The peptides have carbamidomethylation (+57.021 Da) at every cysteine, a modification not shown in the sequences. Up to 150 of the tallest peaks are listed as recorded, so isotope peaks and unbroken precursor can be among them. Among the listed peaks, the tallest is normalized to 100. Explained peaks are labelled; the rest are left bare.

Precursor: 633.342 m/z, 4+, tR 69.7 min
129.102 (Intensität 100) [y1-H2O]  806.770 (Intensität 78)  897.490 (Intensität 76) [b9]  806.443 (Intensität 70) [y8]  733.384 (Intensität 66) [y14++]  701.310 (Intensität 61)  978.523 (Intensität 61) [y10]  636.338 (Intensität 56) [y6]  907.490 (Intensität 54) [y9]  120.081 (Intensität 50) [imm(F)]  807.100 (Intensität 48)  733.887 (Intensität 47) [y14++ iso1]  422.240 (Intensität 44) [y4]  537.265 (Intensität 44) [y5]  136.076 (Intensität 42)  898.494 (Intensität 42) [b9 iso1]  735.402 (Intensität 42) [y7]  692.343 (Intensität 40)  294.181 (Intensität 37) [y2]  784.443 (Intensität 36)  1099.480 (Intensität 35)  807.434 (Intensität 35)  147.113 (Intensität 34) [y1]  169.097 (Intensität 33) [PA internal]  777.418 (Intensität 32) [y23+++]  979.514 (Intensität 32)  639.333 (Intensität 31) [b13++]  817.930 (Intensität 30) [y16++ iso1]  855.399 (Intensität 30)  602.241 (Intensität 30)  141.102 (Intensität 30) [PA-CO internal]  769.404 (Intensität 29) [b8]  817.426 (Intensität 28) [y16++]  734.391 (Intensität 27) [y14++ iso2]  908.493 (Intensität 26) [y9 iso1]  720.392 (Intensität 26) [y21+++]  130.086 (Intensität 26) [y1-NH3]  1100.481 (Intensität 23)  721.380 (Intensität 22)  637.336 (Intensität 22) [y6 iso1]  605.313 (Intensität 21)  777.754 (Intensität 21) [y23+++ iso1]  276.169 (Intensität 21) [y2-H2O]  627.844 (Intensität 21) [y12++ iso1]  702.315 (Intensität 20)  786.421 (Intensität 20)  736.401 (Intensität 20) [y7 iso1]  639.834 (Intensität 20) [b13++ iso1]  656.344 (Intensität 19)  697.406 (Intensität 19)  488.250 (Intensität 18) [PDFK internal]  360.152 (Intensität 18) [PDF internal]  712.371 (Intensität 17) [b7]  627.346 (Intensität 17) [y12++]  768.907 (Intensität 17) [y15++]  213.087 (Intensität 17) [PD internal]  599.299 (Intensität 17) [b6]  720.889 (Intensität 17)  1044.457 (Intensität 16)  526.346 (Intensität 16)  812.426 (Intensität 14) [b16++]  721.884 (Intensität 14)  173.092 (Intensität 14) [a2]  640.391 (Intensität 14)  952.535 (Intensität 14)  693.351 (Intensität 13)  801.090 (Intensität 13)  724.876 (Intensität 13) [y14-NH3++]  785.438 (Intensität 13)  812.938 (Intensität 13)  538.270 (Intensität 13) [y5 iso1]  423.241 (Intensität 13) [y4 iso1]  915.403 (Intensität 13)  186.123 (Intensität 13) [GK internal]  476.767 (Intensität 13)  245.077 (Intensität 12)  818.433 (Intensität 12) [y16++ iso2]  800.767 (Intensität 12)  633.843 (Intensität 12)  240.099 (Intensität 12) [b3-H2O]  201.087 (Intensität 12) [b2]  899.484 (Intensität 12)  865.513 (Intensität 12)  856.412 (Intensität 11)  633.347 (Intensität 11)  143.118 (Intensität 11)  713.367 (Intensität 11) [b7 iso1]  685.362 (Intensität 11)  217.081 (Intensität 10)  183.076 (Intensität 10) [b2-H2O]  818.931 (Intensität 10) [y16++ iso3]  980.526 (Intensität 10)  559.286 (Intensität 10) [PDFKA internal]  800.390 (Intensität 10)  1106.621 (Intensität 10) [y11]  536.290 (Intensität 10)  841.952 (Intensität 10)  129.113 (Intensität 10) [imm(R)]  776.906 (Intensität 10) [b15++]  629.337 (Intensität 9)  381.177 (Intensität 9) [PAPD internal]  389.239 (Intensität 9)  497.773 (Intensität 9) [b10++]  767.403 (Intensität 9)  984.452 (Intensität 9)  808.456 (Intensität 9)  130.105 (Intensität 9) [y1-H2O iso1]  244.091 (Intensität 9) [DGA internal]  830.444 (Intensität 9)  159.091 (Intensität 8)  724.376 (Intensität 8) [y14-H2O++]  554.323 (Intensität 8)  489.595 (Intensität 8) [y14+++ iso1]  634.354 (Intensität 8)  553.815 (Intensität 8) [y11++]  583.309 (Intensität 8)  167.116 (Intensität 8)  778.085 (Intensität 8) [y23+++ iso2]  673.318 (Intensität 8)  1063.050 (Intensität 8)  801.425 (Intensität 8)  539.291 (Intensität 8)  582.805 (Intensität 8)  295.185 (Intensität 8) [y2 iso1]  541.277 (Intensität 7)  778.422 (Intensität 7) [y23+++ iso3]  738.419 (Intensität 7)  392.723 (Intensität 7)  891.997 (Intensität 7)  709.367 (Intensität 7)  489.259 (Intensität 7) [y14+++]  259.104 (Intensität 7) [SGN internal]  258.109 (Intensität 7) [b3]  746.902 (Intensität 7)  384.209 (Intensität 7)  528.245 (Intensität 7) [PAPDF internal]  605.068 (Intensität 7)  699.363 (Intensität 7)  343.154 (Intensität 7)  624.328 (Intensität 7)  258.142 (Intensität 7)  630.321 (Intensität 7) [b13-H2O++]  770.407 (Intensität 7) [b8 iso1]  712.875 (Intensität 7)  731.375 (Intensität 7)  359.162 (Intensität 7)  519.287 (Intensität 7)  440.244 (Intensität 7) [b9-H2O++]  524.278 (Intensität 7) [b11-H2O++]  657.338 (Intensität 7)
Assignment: (+42.01)-ASGNARIGKPAPDFKATAVVDGAFK
Confidence: very strong, 99%
Theoretical neutral mass: 2529.3340 Da
Explained intensity: 59%
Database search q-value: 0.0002
From protein: Peroxiredoxin-2 (PRDX2, P32119)
Species: Homo sapiens
Order not shown by the fragments: A1-S2, A5-R6, P12-D13, G22-A23

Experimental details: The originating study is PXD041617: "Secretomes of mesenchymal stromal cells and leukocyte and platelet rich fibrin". Species sampled: Homo sapiens. Conditions of this sample: material: L-PRF conditioned medium; extract: conditioned medium, 3 kDa ultrafiltration. Protein cleavage by trypsin. Peptides were fragmented with HCD and the spectra were recorded on LTQ Orbitrap Elite.